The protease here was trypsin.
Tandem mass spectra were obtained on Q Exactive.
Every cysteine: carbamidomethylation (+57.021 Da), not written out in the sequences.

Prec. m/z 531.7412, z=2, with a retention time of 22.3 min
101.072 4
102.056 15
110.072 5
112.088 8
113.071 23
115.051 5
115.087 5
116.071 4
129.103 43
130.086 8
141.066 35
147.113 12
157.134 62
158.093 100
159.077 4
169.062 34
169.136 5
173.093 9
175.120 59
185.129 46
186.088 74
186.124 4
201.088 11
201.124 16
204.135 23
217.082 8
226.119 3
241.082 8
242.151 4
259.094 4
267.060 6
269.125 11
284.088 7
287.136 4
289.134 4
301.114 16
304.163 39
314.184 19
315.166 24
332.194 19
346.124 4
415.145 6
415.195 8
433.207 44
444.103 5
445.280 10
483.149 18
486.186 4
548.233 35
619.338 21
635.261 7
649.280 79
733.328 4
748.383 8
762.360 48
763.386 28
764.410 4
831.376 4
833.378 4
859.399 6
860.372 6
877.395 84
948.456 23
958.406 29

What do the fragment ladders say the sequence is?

The precursor has m/z 531.7412 and charge 2+, which gives a neutral mass of 1061.468 Da.

y ladder as read from the C-terminus, with water plus a proton (19.018) as the base:
y1 175.120: +156.102 = R
y2 304.163: +129.043 = E
y3 433.207: +129.044 = E
y4 548.233: +115.026 = D
y5 649.280: +101.047 = T
y6 762.360: +113.080 = L/I
y7 877.395: +115.035 = D
Spacing between the final y ion and MH+: 185.08 = a gap that may be A + N, or G + Q (this step gives no order)

Start at 1.007 (a proton) and follow the b series from the N-terminus:
b2 186.088: +185.081 = a gap that may be A + N, or G + Q (this step gives no order)
b3 301.114: +115.026 = D

The steps fix <185.081>DLTDEER, where a mass stands for residues that they leave open. Each L may be isoleucine.

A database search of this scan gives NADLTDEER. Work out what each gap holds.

185.081 Da is NA, whose residues add up to 185.080.
The peptide's calculated mass is 1061.463 Da.

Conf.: very high
Explained peaks: a2 (158.093); y7 (877.395); y5 (649.280); b2 (186.088); y1 (175.120); y6 (762.360); y3 (433.207); y2 (304.163); y4 (548.233); b2-NH3 (169.062); b3 (301.114); immonium E (102.056); internal-EE-H2O (241.082); internal-TD (217.082); immonium R-NH3 (112.088); y3-H2O (415.195); b3-NH3 (284.088); y7-NH3 (860.372); y2-NH3 (287.136); internal-EE (259.094); internal-TDE (346.124)
Probably co-isolated: LAEESSIQGK [z=2] - y1 (147.113); b2 (185.129); y2 (204.135); y3 (332.194); y4 (445.280); y6 (619.338); y7 (748.383)